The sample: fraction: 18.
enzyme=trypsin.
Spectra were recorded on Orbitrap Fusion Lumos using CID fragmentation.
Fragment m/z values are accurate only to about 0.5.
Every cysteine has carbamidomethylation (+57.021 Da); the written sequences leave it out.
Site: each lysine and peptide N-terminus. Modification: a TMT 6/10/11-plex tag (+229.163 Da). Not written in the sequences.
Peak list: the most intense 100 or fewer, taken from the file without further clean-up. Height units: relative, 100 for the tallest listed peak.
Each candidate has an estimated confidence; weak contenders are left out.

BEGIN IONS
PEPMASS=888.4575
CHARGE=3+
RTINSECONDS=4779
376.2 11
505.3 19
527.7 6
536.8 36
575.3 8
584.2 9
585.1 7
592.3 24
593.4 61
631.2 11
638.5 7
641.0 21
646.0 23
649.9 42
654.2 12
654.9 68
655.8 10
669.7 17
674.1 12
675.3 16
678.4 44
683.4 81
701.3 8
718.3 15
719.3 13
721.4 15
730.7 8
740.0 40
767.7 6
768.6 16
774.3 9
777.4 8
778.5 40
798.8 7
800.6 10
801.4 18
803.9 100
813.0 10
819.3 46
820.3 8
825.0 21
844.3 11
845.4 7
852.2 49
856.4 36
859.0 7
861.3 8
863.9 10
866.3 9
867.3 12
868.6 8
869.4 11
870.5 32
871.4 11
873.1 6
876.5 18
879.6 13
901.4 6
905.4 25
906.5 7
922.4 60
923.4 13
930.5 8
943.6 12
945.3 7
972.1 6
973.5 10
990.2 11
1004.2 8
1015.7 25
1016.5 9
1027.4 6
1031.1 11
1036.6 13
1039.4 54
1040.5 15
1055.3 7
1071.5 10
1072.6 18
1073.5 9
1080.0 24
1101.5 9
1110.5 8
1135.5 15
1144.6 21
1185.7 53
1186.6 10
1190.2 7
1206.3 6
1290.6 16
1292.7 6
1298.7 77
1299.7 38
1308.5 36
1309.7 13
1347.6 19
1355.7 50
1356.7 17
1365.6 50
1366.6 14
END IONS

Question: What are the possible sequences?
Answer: {"ESANSTPVGILGPTACTGESEK": 0.99}

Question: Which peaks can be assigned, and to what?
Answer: y1 376.2 | y2 505.3 | y3 592.3 | y4 721.4 | y5 778.5 | y6 879.6 | y7 1039.4 | y8 1110.5 | y10 1308.5 | y10²⁺ 654.9 | y11 1365.6 | y11²⁺ 683.4 | y12²⁺ 740.0 | y14²⁺ 825.0 | y17²⁺ 973.5 | b4 631.2 | b5 718.3 | b6 819.3 | b9 1072.6 | b10 1185.7 | b11 1298.7 | b11²⁺ 649.9 | b12 1355.7 | b12²⁺ 678.4 | b14²⁺ 777.4 | b15²⁺ 813.0 | b17²⁺ 943.6 | b18²⁺ 972.1 | b19²⁺ 1036.6 | b20²⁺ 1080.0 | y3-NH3 575.3 | y6-H2O 861.3 | y10-H2O 1290.6 | b5-NH3 701.3 | b11-H2O²⁺ 641.0 | b15-H2O²⁺ 803.9 | b19-H2O²⁺ 1027.4 | b21-H2O²⁺ 1135.5 | b6+i 820.3 | y7+i 1040.5 | b9+i 1073.5 | b10+i 1186.6 | b11+i 1299.7 | y10+i 1309.7 | b12+i 1356.7 | y11+i 1366.6

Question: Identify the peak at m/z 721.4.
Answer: The peak at m/z 721.4 comes from y4, that is, the last 4 residues (ESEK), charge 1+.